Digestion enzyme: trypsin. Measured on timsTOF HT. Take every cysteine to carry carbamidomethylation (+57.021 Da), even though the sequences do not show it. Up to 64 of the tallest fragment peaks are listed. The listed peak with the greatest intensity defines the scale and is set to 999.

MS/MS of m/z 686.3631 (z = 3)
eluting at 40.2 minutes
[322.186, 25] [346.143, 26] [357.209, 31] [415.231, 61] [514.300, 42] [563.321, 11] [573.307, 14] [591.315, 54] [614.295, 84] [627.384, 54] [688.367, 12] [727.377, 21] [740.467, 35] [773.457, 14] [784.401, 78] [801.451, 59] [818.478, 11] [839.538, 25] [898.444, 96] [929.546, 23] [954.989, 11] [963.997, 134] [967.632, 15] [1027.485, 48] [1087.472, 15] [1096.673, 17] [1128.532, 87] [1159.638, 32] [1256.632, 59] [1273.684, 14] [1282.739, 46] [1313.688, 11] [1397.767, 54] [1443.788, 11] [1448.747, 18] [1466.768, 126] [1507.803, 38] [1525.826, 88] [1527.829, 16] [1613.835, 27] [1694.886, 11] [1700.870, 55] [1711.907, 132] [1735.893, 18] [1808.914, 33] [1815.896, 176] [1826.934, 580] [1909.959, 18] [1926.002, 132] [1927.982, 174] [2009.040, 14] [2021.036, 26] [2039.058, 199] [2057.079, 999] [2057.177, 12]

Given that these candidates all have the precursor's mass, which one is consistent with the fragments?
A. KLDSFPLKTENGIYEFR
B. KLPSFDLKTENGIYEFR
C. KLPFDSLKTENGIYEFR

It's A: KLDSFPLKTENGIYEFR. How many b and y ions match? 20 for A, 16 for B and 16 for C.

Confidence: secure
Annotated peaks:
322.186,y2
563.321,a5
573.307,b5-18
591.315,b5
614.295,y4
688.367,b6
727.377,y5
773.457,a7
784.401,y6
801.451,b7
898.444,y7
929.546,b8
1027.485,y8
1128.532,y9
1159.638,b10
1256.632,y10
1273.684,b11
1443.788,b13
1448.747,y12-18
1466.768,y12
1613.835,y13
1700.870,y14
1735.893,b15
1815.896,y15
2057.079,prec
Probable co-eluting peptide: MVDWQDGEEKVIIVGPNK [z=3] - b3 346.143, y4 415.231, y5 514.300, y6 627.384, y7 740.467, y8 839.538, y9 967.632, y10 1096.673, y12 1282.739, y13 1397.767, y14 1525.826, y15 1711.907, y16 1826.934, y17 1926.002